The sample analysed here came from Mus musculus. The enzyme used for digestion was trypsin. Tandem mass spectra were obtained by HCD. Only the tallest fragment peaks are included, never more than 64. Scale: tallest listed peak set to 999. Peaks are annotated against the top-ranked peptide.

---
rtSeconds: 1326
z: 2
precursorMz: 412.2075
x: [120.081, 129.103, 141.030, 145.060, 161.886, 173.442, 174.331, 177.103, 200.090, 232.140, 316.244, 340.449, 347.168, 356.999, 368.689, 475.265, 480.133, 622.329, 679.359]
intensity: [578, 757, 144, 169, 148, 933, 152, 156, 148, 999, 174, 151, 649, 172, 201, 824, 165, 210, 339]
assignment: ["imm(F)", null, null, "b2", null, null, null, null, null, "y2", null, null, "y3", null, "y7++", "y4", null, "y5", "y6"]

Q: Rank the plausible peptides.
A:
  SGGFKDGR (prob. 0.99)